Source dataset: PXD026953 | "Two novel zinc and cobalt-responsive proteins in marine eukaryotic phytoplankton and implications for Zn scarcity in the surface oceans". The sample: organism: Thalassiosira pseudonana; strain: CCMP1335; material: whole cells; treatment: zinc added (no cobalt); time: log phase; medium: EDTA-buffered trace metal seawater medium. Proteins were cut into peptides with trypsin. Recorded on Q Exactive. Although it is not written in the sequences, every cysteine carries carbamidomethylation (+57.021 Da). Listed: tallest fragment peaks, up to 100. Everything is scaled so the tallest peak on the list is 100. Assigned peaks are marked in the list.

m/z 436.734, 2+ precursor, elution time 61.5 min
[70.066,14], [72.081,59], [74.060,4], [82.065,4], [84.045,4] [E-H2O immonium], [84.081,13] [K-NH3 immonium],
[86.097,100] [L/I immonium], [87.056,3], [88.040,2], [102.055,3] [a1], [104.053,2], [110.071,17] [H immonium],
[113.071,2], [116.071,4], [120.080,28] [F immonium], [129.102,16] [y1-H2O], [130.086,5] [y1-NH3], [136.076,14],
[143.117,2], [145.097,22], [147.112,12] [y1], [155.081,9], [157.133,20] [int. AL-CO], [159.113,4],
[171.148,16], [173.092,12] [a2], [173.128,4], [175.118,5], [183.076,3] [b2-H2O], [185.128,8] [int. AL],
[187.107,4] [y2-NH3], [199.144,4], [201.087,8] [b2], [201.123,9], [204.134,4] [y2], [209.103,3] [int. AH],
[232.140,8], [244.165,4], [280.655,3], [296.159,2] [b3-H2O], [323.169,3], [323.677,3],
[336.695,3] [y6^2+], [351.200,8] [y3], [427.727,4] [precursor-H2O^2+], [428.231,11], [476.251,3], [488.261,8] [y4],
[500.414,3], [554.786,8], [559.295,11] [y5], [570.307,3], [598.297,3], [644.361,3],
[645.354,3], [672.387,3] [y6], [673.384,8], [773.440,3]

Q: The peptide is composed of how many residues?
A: Residues: 8.

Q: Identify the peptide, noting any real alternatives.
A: EALAHFGK, probability 99%

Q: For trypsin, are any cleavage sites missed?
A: Missed cleavages: none.

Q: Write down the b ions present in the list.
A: b2.

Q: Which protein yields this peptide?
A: RL18, ribosomal protein 18, 60S large ribosomal subunit (RL18, B5YMU6, Thalassiosira pseudonana), residues 147 to 154.

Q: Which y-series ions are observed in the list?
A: y1, y2, y3, y4, y5 and y6.